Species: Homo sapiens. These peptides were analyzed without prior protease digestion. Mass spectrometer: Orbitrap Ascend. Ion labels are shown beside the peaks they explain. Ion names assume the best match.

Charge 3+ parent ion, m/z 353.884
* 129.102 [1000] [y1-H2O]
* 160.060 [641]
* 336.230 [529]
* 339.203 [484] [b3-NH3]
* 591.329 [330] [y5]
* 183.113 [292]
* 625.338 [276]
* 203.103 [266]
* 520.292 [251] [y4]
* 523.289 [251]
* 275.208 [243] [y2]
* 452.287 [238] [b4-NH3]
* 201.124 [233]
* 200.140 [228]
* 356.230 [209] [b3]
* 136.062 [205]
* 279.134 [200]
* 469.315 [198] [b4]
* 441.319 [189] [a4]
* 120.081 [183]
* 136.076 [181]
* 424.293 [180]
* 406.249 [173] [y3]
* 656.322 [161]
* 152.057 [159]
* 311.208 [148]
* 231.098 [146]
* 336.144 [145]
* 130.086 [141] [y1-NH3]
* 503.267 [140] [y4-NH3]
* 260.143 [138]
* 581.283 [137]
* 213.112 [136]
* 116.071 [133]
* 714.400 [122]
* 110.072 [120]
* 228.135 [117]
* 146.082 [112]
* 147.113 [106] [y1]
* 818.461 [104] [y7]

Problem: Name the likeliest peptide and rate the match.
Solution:
- KLNIANMKK (99%)

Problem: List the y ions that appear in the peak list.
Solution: y1, y2, y3, y4, y5 and y7.

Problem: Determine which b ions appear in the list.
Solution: b3 and b4.

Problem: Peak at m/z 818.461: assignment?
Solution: The peak at m/z 818.461 comes from y7, that is, the last 7 residues (NIANMKK), charge 1+.

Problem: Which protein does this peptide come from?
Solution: Adaptin ear-binding coat-associated protein 2 (NECAP2, Q9NVZ3), residues 159 to 167.